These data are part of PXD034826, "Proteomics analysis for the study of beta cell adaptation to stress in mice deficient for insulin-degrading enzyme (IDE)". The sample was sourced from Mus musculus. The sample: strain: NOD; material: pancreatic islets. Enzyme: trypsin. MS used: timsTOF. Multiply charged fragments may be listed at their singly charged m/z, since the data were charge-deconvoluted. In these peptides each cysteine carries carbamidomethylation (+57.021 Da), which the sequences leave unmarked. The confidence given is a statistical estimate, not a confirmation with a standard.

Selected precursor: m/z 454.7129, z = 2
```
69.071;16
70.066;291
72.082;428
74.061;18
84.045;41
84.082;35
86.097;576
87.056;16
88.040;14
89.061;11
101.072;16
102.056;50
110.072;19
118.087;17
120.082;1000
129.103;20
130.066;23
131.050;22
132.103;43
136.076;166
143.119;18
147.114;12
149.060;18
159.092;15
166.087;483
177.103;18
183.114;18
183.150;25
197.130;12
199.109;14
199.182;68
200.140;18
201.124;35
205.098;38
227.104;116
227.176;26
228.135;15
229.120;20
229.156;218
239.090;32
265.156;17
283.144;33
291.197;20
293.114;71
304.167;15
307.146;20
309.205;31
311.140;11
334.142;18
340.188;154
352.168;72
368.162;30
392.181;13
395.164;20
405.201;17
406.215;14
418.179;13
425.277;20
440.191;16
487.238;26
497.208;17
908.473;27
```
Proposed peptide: FGFYEVF, 0.70
Interpreted peaks: 120.082 [imm F] | 166.087 [y1] | 72.082 [imm V] | 136.076 [imm Y] | 352.168 [b3] | 293.114 [internal YE] | 102.056 [imm E] | 84.045 [imm E-H2O] | 205.098 [b2] | 201.124 [internal EV-CO] | 283.144 [internal FY-CO] | 368.162 [internal GFY] | 229.120 [internal EV] | 177.103 [a2] | 265.156 [y2] | 392.181 [internal YEV] | 311.140 [internal FY]